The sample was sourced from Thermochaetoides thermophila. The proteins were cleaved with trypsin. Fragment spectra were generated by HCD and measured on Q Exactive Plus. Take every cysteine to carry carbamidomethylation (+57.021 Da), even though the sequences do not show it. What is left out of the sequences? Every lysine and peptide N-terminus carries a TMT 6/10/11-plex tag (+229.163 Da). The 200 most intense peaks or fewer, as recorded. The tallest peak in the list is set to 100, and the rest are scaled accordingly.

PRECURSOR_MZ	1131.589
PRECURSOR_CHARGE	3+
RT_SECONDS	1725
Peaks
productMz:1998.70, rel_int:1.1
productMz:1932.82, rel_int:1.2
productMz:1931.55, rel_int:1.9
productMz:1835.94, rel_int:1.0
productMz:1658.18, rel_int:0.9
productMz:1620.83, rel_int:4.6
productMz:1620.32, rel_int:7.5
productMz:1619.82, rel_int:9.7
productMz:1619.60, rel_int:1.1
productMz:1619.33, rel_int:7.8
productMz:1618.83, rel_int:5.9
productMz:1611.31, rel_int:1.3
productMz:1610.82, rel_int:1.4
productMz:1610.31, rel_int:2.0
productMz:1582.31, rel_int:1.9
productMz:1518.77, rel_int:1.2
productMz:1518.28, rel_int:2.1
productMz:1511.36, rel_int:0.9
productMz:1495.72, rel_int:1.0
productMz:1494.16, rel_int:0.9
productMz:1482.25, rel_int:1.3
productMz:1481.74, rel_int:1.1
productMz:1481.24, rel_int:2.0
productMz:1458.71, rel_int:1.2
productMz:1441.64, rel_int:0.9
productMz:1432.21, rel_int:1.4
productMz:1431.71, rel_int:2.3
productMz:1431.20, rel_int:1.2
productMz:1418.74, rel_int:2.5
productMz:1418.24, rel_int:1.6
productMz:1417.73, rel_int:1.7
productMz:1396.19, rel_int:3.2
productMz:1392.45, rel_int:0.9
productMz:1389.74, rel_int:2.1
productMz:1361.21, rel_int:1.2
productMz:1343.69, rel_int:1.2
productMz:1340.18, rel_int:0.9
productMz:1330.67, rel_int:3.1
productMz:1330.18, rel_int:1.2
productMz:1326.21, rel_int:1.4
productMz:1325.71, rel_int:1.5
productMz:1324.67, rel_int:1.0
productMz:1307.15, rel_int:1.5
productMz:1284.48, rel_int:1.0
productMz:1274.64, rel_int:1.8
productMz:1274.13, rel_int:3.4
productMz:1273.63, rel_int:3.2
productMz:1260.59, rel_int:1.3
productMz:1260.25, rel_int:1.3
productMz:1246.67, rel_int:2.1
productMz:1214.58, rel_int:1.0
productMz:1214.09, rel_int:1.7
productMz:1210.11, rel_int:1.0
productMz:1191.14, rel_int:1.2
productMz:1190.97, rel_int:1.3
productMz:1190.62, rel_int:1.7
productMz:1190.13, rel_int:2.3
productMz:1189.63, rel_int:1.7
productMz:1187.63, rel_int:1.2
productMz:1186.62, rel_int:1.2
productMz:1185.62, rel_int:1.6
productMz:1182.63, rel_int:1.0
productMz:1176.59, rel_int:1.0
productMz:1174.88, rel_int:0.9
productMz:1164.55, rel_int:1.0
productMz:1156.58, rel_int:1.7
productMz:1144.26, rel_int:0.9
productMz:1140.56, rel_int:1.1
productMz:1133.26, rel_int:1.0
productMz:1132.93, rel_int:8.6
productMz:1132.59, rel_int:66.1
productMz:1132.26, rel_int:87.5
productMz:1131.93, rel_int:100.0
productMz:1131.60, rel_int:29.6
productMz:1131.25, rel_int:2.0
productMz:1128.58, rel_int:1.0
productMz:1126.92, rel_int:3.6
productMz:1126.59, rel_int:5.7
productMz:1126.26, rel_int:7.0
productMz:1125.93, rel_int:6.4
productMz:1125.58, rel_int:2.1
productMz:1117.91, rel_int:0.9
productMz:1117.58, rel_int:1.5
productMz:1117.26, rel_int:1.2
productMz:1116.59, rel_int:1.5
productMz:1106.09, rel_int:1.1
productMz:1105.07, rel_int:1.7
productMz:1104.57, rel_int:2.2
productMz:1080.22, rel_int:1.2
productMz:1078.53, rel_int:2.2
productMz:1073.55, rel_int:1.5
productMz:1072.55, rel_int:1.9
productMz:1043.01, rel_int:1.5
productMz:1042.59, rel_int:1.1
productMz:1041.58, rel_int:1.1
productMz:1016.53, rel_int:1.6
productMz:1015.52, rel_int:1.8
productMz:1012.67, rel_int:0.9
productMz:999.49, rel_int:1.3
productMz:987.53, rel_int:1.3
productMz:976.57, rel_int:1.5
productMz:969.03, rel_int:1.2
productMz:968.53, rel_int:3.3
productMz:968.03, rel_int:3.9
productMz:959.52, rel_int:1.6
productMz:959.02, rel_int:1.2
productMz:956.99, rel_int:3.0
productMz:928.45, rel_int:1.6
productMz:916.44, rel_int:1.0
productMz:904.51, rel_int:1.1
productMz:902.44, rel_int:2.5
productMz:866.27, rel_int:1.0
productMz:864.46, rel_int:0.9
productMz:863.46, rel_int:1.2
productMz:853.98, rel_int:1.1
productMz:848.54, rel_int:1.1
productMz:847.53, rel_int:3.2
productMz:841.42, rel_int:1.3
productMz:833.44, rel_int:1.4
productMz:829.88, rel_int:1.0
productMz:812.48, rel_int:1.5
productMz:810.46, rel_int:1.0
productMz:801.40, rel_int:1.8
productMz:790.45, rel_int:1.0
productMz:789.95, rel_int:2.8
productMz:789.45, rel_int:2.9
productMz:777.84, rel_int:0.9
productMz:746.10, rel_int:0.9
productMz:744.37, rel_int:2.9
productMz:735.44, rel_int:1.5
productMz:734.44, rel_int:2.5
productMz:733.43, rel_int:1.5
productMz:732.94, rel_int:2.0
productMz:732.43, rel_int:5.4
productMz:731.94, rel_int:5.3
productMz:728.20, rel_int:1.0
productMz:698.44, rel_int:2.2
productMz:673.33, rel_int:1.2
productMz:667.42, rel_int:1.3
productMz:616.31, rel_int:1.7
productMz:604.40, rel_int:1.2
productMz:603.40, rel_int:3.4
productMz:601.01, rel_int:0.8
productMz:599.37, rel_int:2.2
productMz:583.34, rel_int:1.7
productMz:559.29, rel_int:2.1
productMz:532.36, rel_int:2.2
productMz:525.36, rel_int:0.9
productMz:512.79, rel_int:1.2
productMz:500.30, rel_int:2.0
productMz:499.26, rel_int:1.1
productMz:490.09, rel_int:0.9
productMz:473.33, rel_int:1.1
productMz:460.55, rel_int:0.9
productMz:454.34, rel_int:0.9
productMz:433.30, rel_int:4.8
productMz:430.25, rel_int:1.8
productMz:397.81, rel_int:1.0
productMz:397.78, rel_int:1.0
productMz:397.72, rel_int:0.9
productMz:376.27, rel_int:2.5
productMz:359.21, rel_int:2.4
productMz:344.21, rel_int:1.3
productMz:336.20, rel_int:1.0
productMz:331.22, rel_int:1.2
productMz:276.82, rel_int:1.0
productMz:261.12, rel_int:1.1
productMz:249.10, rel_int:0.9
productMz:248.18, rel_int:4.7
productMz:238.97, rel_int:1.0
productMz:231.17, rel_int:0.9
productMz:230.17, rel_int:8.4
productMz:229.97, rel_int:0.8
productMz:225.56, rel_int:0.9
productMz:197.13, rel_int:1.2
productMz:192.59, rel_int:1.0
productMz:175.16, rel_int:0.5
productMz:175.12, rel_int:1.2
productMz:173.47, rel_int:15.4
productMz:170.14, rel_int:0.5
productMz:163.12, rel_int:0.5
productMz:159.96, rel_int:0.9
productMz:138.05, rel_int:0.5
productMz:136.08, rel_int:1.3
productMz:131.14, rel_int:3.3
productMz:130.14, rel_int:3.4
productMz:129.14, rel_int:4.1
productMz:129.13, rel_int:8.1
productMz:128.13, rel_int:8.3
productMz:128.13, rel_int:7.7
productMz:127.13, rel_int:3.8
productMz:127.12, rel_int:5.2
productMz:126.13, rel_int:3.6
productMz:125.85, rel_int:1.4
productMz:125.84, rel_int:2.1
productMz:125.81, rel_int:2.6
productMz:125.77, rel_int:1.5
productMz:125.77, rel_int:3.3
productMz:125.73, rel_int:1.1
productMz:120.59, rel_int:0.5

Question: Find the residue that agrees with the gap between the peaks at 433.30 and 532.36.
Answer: Here the gap is 99.06, a match for valine (V) with its residue mass of 99.07.

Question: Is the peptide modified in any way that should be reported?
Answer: No, none.

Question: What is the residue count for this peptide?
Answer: Length: 27 residues.

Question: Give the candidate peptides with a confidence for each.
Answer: EAEGGAGTLGLSADEVEDEKELMAVGK - almost certain

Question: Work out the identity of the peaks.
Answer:
y1: 376.27
y2: 433.30
y3: 532.36
y4: 603.40
y5: 734.44
y6: 847.53
y7: 976.57
y8 2+: 667.42
y9 2+: 731.94
y10 2+: 789.45
y11 2+: 853.98
y13 2+: 968.03
y16 2+: 1104.57
y18 2+: 1189.63
y24 2+: 1417.73
b1: 359.21
b2: 430.25
b3: 559.29
b4: 616.31
b5: 673.33
b6: 744.37
b7: 801.40
b8: 902.44
b9: 1015.52
b10: 1072.55
b11: 1185.62
b13: 1343.69
b14: 1458.71
b21 2+: 1273.63
b22 2+: 1330.18
b24 2+: 1431.20
y13-H2O 2+: 959.02
y13-NH3 2+: 959.52
a1: 331.22
a9: 987.53
precursor-H2O 3+: 1125.58
precursor-NH3 3+: 1125.93
precursor 3+: 1131.60
whole tag: 230.17
tag reporter: 126.13
tag reporter: 127.12
tag reporter: 127.13
tag reporter: 128.13
tag reporter: 128.13
tag reporter: 129.13
tag reporter: 129.14
tag reporter: 130.14
tag reporter: 131.14
whole tag 13C: 231.17
y4 13C: 604.40
y9 2+ 13C: 732.43
y9 2+ 13C2: 732.94
y5 13C: 735.44
y10 2+ 13C: 789.95
y6 13C: 848.54
y13 2+ 13C: 968.53
y13 2+ 13C2: 969.03
b9 13C: 1016.53
b10 13C: 1073.55
y16 2+ 13C: 1105.07
precursor-NH3 3+ 13C: 1126.26
precursor-NH3 3+ 13C2: 1126.59
precursor-NH3 3+ 13C3: 1126.92
precursor 3+ 13C: 1131.93
precursor 3+ 13C2: 1132.26
precursor 3+ 13C3: 1132.59
b11 13C: 1186.62
b11 13C2: 1187.63
y18 2+ 13C: 1190.13
y18 2+ 13C2: 1190.62
b21 2+ 13C: 1274.13
b21 2+ 13C2: 1274.64
y24 2+ 13C: 1418.24
y24 2+ 13C2: 1418.74

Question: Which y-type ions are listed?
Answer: y1, y2, y3, y4, y5, y6, y7, y8, y9, y10, y11, y13, y16, y18 and y24.

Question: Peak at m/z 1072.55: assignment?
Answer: The annotation at m/z 1072.55 is b10, which stands for the first 10 residues (EAEGGAGTLG), charge 1+.

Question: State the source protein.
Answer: Ribosomal protein L19 (CTHT_0047080, G0S9T3, Chaetomium thermophilum), residues 2640 to 2666.